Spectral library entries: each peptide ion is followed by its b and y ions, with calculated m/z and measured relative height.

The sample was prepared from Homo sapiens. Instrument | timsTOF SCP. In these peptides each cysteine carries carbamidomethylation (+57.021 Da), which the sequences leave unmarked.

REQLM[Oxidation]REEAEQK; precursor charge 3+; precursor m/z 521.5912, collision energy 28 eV
404.214 79 y3
414.210 62 b3
475.251 62 y4
480.240 60 b7^2+
527.294 91 b4
575.282 100 y9^2+
580.280 61 b9^2+
604.294 66 y5
644.801 71 b10^2+
708.830 68 b11^2+
733.336 45 y6

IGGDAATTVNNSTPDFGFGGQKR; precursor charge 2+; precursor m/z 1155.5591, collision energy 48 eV
488.294 66 y4
545.315 100 y5
896.474 17 y8
1101.517 44 b12
1108.553 8 y10

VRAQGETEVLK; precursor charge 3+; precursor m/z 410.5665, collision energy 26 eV
295.181 100 y5^2+
327.214 47 b3
359.265 50 y3
455.272 74 b4
488.308 31 y4
512.294 58 b5
589.356 70 y5
641.337 46 b6
718.398 45 y6
775.420 58 y7
871.427 17 b8
970.495 59 b9

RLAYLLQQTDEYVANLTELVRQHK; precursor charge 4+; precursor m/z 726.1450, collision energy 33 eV
390.746 95 y6^2+
504.293 66 b4
544.317 64 b9^2+
568.331 61 y4
617.377 64 b5
654.873 64 y11^2+
666.351 95 b11^2+
730.461 58 b6
785.939 89 y13^2+
850.460 66 y14^2+
858.520 48 b7
907.973 100 y15^2+
986.578 44 b8

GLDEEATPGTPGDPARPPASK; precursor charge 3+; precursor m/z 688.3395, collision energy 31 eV
415.182 80 b4
499.287 46 y5
544.225 31 b5
615.262 26 b6
625.828 52 y13^2+
674.354 82 y14^2+
716.310 37 b7
724.878 100 y15^2+
760.397 43 y16^2+
824.918 75 y17^2+
946.953 7 y19^2+
1193.627 48 y12

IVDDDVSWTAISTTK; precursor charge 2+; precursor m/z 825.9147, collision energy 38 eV
436.240 97 y4
443.214 53 b4
549.324 80 y5
558.241 100 b5
721.409 49 y7
907.488 85 y8
994.520 68 y9

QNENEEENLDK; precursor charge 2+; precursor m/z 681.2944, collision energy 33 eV
372.151 88 b3
375.224 51 y3
486.194 50 b4
618.309 58 y5
747.352 55 y6
876.395 20 y7
987.365 100 b8
990.437 63 y8
1119.480 44 y9

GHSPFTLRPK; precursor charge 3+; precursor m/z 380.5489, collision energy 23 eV
244.166 80 y2
282.120 23 b3
379.172 7 b4
400.267 51 y3
473.279 80 y8^2+
513.351 49 y4
526.241 42 b5
614.398 77 y5
761.467 100 y6